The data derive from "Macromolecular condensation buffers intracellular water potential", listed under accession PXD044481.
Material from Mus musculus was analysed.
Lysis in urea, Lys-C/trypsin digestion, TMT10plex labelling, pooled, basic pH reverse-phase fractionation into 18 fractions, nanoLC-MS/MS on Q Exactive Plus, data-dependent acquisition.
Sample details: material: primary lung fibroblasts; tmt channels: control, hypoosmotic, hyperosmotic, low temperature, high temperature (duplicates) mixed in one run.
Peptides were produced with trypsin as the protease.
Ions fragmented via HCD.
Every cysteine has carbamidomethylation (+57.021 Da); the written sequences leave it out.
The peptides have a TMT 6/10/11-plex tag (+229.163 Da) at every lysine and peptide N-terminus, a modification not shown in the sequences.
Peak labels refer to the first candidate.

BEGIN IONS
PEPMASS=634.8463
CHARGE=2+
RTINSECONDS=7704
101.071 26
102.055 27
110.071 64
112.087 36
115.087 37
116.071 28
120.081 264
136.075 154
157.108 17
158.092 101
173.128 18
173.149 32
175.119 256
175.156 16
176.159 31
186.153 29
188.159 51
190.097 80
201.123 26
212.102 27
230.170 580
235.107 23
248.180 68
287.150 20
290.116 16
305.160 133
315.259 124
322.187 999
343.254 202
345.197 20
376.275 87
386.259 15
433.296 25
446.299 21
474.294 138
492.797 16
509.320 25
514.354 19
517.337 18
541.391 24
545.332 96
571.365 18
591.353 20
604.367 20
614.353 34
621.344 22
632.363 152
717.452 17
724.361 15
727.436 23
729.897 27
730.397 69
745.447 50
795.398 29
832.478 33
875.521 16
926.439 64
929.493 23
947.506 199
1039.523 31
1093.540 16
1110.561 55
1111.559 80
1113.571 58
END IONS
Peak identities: 175.119 is y_1; 322.187 is y_2; 724.361 is y_6; 795.398 is y_7; 926.439 is y_8; 343.254 is b_1; 474.294 is b_2; 545.332 is b_3; 632.363 is b_4; 745.447 is b_5; 832.478 is b_6; 947.506 is b_7; 157.108 is y_1-H2O; 158.092 is y_1-NH3; 305.160 is y_2-NH3; 614.353 is b_4-H2O; 727.436 is b_5-H2O; 929.493 is b_7-H2O; 315.259 is a_1; 446.299 is a_2; 517.337 is a_3; 604.367 is a_4; 717.452 is a_5; 173.128 is int SL-CO; 201.123 is int SL; 290.116 is int MAS; 112.087 is imm R-NH3; 120.081 is imm F; 230.170 is whole tag
Proposed sequence: LMASLSDFR
Reliability: 99%
Modified residues: only the fixed ones
Calculated mass: 1267.6797 Da
Intensity explained: 73%
Cleavages seen: 8 of 8
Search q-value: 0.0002
Protein's organism: Mus musculus
Observed mass: 1267.678 Da
Residues whose order the peaks leave open: none